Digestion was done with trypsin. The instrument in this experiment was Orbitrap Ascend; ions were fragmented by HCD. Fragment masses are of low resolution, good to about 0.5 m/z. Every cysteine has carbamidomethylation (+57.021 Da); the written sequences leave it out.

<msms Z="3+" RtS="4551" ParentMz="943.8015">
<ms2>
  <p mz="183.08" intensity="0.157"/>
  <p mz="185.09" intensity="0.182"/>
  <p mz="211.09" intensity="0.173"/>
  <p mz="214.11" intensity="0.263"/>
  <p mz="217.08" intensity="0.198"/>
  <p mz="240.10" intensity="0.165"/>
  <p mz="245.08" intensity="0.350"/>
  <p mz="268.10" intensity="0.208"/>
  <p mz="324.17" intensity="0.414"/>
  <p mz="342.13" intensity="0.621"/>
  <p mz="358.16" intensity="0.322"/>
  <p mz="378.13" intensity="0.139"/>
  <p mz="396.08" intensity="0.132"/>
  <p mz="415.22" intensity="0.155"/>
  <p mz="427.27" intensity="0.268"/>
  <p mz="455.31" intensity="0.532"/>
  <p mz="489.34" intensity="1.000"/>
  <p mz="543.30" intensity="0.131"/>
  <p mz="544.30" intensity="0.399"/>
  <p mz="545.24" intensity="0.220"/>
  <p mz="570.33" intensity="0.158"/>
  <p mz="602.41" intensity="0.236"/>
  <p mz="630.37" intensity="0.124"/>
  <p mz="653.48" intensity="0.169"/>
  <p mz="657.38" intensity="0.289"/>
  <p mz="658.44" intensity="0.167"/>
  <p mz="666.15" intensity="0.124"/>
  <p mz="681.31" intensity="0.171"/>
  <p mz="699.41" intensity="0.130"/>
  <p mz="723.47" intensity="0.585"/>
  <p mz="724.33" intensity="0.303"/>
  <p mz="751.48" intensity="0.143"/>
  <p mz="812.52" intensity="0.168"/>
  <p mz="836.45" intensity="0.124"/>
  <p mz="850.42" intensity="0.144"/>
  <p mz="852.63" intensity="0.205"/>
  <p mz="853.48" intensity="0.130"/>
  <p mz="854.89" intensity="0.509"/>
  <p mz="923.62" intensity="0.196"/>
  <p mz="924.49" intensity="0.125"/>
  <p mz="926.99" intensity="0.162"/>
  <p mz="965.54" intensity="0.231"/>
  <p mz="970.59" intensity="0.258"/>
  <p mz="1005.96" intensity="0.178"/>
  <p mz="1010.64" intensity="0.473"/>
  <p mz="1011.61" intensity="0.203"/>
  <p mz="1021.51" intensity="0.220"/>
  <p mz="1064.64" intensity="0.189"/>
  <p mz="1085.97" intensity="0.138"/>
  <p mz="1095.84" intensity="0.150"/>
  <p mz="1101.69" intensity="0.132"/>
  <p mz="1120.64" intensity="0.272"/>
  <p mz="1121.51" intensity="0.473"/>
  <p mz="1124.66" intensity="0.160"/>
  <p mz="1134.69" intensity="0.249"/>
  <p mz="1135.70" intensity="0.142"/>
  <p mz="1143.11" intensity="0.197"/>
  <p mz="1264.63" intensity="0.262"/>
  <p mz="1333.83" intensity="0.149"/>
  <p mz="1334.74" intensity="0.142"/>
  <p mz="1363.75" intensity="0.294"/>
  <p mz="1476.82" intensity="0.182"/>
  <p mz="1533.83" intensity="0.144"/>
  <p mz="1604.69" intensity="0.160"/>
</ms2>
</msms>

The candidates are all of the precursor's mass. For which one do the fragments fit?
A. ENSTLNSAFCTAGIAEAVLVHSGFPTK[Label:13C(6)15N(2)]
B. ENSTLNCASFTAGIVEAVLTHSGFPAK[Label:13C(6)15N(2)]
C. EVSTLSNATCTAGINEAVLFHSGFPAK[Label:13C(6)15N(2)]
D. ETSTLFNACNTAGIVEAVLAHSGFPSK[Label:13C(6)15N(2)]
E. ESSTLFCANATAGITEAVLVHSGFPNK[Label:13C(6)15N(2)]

Selected: B, ENSTLNCASFTAGIVEAVLTHSGFPAK[Label:13C(6)15N(2)].

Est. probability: 99%
Peaks accounted for:
751.48 y7
852.63 y8
965.54 y9
1064.64 y10
1264.63 y12
1363.75 y13
455.31 y13^3
1476.82 y14
1533.83 y15
1604.69 y16
926.99 y18^2
970.59 y19^2
1005.96 y20^2
1085.97 y21^2
489.34 b9^2
415.22 b4-NH3
1143.11 y22^2 or b22-H2O^2